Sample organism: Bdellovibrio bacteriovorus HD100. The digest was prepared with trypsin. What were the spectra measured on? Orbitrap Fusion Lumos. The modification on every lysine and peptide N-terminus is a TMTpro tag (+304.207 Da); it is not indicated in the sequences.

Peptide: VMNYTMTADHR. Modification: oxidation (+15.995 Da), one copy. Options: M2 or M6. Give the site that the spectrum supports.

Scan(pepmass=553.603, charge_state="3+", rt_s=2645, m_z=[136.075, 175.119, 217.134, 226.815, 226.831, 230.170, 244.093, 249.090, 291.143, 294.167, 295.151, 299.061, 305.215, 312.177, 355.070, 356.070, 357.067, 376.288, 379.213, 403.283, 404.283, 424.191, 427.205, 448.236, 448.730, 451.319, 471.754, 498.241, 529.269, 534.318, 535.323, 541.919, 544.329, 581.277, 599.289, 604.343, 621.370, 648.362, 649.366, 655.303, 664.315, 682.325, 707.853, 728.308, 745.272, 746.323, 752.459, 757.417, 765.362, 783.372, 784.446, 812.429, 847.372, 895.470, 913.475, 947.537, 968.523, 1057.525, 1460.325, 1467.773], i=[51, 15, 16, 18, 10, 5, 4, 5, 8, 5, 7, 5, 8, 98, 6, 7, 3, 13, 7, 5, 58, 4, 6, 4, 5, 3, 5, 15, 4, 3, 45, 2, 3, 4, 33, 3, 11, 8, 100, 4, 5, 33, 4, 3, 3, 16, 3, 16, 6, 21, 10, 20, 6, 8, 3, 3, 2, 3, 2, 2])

The site is M6, that is, VMNYTM[+15.9949]TADHR. M6, not M2, is consistent with b2 at 535.323, b3 at 649.366 and b4 at 812.429.

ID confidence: very strong
Interpreted peaks:
649.366 → b3
312.177 → y2
404.283 → b1
136.075 → immonium Y
535.323 → b2
599.289 → y5
682.325 → y6-CH4SO
783.372 → y7-CH4SO
812.429 → b4
746.323 → y6
498.241 → y4
175.119 → y1
376.288 → a1
621.370 → a3
291.143 → y5-H2O++
305.215 → tag ion
895.470 → b5-H2O
295.151 → y2-NH3
427.205 → y3
847.372 → y7
294.167 → y2-H2O
249.090 → int TM[+15.9949]
581.277 → y5-H2O
424.191 → y7++
728.308 → y6-H2O
913.475 → b5